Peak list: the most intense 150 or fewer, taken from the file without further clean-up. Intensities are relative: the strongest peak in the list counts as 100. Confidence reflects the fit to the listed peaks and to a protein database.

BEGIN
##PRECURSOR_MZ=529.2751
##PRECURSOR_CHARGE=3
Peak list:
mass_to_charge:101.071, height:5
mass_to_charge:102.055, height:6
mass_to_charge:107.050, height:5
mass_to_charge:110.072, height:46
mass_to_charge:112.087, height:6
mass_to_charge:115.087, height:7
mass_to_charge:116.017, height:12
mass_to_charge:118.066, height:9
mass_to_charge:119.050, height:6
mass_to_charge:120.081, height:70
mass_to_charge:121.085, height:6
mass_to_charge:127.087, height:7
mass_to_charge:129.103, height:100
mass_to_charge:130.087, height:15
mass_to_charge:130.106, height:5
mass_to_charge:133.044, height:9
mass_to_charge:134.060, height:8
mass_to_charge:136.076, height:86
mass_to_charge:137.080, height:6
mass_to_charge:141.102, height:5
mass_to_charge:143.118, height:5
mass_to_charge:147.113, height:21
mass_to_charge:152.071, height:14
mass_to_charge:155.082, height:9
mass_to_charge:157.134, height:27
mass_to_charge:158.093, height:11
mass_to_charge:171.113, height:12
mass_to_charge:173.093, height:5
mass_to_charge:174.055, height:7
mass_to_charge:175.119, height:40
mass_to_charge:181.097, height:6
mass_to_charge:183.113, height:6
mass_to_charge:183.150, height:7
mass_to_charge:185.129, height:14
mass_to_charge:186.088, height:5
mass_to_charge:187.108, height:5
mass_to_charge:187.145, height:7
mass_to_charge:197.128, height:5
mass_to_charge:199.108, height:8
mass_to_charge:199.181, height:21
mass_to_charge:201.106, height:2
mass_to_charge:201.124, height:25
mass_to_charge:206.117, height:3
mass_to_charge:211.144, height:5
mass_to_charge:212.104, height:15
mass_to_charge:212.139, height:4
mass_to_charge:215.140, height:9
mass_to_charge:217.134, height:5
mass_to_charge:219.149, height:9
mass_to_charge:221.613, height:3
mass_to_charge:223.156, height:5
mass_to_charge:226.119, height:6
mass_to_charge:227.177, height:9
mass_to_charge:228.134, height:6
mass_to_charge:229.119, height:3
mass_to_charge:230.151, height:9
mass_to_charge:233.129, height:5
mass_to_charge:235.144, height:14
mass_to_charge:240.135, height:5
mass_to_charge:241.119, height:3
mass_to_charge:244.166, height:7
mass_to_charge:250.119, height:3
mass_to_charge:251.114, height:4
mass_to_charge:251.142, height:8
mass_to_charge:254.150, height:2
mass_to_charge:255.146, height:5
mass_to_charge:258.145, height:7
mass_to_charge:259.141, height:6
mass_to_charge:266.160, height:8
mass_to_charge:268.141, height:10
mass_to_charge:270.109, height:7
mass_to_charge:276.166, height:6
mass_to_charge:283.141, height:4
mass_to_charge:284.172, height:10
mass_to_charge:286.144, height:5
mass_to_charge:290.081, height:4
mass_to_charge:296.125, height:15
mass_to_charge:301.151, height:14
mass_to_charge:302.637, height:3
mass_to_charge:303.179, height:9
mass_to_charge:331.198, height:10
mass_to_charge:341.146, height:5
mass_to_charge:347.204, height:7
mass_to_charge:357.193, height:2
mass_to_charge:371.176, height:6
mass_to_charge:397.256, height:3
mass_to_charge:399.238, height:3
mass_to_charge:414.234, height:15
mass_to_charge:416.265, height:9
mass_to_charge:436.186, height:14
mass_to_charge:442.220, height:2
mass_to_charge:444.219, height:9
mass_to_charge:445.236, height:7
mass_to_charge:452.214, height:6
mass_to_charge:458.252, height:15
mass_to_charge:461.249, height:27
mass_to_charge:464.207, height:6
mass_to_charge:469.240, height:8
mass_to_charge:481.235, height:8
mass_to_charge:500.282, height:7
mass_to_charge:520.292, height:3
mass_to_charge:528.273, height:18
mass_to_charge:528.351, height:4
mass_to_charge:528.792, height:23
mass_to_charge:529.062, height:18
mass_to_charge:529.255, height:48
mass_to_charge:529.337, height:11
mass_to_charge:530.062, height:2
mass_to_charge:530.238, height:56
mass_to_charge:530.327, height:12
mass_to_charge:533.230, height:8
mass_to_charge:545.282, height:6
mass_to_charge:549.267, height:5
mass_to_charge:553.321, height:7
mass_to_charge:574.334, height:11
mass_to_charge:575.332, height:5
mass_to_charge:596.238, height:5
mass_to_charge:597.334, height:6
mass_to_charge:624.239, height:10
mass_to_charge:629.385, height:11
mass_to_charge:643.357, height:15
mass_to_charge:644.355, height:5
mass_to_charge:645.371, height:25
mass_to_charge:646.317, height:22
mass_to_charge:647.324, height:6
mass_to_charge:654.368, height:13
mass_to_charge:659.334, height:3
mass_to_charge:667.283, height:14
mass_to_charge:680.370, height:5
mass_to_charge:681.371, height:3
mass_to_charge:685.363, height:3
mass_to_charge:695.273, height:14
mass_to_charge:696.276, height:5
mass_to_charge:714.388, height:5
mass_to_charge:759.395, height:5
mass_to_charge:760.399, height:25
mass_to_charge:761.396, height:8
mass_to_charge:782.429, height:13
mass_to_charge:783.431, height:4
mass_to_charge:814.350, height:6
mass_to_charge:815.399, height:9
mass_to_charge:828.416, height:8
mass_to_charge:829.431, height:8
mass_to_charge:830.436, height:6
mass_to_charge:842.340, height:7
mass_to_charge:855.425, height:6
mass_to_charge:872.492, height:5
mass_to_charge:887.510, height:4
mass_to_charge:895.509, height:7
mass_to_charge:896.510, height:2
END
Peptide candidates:
* TPGGTNYLQTHIGAR (confidence 0.99)
PTMs: none
Precursor mass error: +1.6 ppm
Matched intensity: 20%
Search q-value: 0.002
Protein match: Ubiquitin ligase subunit CulD (cul-4, Q7RZU1)
Precursor neutral mass: 1584.803 Da
Assignments: y1+ (175.119); y3+ (303.179); y4+ (416.265); y5+ (553.321); y6+ (654.368); y7+ (782.429); y8+ (895.509); b2+ (199.108); y1-NH3+ (158.093); y4-NH3+ (399.238); b2-H2O+ (181.097); a2+ (171.113); a3+ (228.134); internal PGG (212.104); internal GTNY (436.186); Q immonium (101.071); H immonium (110.072); R-NH3 immonium (112.087); Y immonium (136.076); Y immonium 13C (137.080); y7+ 13C (783.431); y8+ 13C (896.510)

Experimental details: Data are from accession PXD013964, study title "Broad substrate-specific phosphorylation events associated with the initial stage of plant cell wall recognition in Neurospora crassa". Species of origin: Neurospora crassa. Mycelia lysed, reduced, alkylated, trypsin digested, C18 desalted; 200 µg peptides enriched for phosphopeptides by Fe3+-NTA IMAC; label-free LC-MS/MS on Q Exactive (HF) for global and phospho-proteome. Recorded for this sample: strain: FGSC 2489; genotype: wild type; medium: Vogel's salts, pre-grown on 2% sucrose; treatment: D-xylose; dose: 2 mM; time: 2 minute. Cleaved with trypsin.